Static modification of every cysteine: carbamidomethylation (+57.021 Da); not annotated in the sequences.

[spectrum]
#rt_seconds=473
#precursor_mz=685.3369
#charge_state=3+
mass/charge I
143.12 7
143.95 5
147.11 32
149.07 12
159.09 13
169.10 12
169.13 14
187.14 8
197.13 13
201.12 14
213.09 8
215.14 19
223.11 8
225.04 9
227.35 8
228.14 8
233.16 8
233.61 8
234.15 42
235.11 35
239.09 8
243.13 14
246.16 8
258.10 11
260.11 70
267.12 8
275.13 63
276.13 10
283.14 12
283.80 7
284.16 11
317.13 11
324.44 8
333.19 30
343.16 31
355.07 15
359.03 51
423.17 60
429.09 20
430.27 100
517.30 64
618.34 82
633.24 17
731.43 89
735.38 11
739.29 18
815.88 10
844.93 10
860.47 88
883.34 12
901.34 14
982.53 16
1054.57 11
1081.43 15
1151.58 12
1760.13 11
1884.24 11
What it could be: {"MQYMGQLNDLEITSPVSK": "99%"}
PTMs: none
Molecular formula: C88H144N22O30S2
Share of listed intensity explained: 59%
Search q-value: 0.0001
Precursor neutral mass: 2052.989 Da
Residues the ladder does not order: M1-Q2, M4-Q6, L7-L10, P15-V16
Matched peaks: y1 at 147.11 | y2 at 234.15 | y4 at 430.27 | y5 at 517.30 | y6 at 618.34 | y7 at 731.43 | y8 at 860.47 | b2 at 260.11 | b3 at 423.17 | b6 at 739.29 | internal PV-CO at 169.13 | internal IT-CO at 187.14 | internal PV at 197.13 | internal IT at 215.14 | internal LN at 228.14 | internal LE at 243.13 | internal SPV at 284.16 | internal MGQ at 317.13 | internal LND at 343.16

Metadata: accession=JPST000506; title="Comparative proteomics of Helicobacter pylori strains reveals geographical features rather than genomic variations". The sample: organism: Helicobacter pylori. The digestion used trypsin.